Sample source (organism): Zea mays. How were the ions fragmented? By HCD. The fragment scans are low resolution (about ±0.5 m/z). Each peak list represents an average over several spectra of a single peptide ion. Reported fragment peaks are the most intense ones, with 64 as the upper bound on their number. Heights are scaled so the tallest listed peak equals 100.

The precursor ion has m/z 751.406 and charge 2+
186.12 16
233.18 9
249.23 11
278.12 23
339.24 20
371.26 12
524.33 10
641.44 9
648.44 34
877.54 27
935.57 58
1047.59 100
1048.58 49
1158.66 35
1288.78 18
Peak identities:
1047.59	y10
1048.58	y10 iso1
1158.66	y11-NH3
648.44	y6
877.54	y8
278.12	y2
1288.78	y12
186.12	a2
524.33	y10²⁺
Top candidate: VNLQLGNDSLVAMK
Probability: 0.90
Mods: none; Chemical formula: C64H112N18O21S; Calculated monoisotopic mass: 1500.7970 Da; Share of listed intensity explained: 72%; Bonds covered: 5 of 13